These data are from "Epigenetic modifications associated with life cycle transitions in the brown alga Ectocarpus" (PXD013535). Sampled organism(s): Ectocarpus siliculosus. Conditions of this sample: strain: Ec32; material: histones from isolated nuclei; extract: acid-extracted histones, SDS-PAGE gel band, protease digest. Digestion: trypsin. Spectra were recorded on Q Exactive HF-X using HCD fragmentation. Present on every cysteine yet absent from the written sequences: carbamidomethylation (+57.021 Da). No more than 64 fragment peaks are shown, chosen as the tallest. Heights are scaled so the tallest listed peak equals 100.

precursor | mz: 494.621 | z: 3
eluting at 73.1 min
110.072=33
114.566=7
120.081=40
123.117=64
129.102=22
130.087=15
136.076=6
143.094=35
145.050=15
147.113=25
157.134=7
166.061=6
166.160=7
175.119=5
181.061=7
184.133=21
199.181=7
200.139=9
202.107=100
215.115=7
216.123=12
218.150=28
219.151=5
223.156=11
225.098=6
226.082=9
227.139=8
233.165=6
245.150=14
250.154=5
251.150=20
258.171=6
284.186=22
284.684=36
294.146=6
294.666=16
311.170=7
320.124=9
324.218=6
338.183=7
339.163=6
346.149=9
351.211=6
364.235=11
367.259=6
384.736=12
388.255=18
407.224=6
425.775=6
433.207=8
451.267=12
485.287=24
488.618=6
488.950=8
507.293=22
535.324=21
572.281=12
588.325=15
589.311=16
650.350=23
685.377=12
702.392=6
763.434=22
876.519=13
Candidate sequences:
* QNIIHIIDFGLAK: 0.99
Elemental formula: C69H112N18O18
Explained intensity: 45%
Cleavages seen: 8 of 12
Protein match: Casein kinase I (CK, D7FMN1)
Taxon: Ectocarpus siliculosus
Measured neutral mass: 1480.841 Da
Order not shown by the fragments: Q1-I4, G10-L11
Fragment assignments:
imm H 110.072
imm F 120.081
y1-H2O 129.102
y1-NH3 130.087
y1 147.113
y2-H2O 200.139
a2 215.115
y2 218.150
b2-H2O 225.098
b2-NH3 226.082
b5-H2O 2+ 294.666
DFG internal 320.124
b3-H2O 338.183
b3-NH3 339.163
b6-H2O 2+ 351.211
IIH internal 364.235
y4 388.255
IDFG internal 433.207
b4-H2O 451.267
precursor-H2O 3+ 488.618
precursor-NH3 3+ 488.950
y9 2+ 507.293
y5 535.324
b5-H2O 588.325
b5-NH3 589.311
y6 650.350
b6-NH3 702.392
y7 763.434
y8 876.519